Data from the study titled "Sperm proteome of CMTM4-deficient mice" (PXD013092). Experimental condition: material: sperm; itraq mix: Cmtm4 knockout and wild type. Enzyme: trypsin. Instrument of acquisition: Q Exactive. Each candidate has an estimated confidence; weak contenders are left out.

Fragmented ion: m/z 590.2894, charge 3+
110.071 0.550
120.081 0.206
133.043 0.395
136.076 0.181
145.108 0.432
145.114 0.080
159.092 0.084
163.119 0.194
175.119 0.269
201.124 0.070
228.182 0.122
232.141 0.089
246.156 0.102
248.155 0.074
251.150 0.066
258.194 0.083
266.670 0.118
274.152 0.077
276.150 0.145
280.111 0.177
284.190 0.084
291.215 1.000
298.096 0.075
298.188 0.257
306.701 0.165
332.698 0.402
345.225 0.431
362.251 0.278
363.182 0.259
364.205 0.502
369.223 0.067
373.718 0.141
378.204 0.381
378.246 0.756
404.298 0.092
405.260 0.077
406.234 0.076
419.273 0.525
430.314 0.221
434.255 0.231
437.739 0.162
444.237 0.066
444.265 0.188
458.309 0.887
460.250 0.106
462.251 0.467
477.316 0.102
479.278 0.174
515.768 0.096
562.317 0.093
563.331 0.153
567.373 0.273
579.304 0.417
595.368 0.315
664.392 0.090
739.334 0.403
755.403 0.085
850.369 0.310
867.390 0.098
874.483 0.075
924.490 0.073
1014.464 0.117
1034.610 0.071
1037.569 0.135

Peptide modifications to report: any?
Yes, it carries an iTRAQ 4-plex tag on the N-terminus, carbamidomethylation on C5, carbamidomethylation on C8, carbamidomethylation on C9 and an iTRAQ 4-plex tag on K12.

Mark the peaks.
  291.215 y1 +K[+144.1021]
  362.251 y2 +A
  419.273 y3 +G
  579.304 y4 +C[+57.0215]
  739.334 y5 +C[+57.0215]
  867.390 y6 +Q
  1014.464 y7 +F
  232.141 b1 +[+144.1021]-S
  345.225 b2 +L
  458.309 b3 +L
  595.368 b4 +H
  298.188 b4(2+)
  755.403 b5 +C[+57.0215]
  378.204 b5(2+)
  515.768 b7(2+) +FQ
  850.369 y6-17
  430.314 a3
  567.373 a4
  251.150 int(LH)
  298.096 int(HC[+57.0215])
  110.071 immonium H
  120.081 immonium F
  133.043 immonium C(cam)
  145.108 whole tag

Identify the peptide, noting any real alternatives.
#1 [+144.1021]-SLLHC[+57.0215]FQC[+57.0215]C[+57.0215]GAK[+144.1021], near certain, 99%

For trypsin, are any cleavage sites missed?
The peptide contains none.

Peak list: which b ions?
b1, b2, b3, b4, b5 and b7.

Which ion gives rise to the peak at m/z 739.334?
m/z 739.334 is y5: the last 5 residues (CCGAK), charge 1+.

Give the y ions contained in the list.
y1, y2, y3, y4, y5, y6 and y7.